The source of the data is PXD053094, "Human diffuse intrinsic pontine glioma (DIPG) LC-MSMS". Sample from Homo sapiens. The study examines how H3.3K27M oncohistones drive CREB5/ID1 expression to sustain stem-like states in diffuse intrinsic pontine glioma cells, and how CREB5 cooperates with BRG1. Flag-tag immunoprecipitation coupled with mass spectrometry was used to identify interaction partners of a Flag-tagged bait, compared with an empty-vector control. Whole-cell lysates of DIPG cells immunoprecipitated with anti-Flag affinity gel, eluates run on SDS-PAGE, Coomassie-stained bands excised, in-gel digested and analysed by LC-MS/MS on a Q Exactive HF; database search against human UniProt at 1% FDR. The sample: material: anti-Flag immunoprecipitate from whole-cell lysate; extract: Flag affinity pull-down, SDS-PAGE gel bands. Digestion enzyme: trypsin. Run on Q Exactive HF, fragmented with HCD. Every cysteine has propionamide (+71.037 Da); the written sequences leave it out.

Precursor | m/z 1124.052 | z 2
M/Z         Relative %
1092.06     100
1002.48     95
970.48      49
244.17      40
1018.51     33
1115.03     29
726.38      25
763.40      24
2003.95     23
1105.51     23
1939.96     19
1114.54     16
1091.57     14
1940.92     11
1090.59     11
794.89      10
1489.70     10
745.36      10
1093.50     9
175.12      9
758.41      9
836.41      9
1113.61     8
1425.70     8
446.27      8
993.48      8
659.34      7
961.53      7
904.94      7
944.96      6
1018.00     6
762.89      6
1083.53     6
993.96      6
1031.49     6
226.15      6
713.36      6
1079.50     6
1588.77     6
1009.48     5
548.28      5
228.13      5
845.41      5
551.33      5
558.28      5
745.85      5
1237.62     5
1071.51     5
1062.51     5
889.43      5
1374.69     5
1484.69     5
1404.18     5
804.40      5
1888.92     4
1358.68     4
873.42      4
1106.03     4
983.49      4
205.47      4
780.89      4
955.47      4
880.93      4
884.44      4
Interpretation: [Gln->pyro-Glu]-QLVARPDVVEM[Oxidation]HDVTAQDPK - highly likely, 90%
Modifications: cyclisation to pyroglutamate on the N-terminus and oxidation on M11; Calculated monoisotopic mass: 2246.1001 Da; Cleavages seen: 12 of 19; Protein match: Splicing factor 3B subunit 2 (SF3B2, Q13435); Organism: Homo sapiens
Explained peaks:
y(2)-H2O: 226.15
y(2): 244.17
b(5): 551.33
y(5): 558.28
y(6): 659.34
b(13) 2+: 745.36
y(7): 758.41
b(7): 763.40
b(14) 2+: 794.89
b(15)-H2O 2+: 836.41
b(15) 2+: 845.41
y(8): 873.42
b(16) 2+: 880.93
b(17) 2+: 944.96
b(9): 961.53
y(9)-NH3: 993.48
b(18)-NH3 2+: 993.96
b(18) 2+: 1002.48
b(10): 1090.59
prec-CH4SO 2+: 1092.06
b(11): 1237.62
b(12): 1374.69
b(13)-CH4SO: 1425.70
y(13): 1484.69
b(13): 1489.70
b(14): 1588.77
b(17): 1888.92
b(18): 2003.95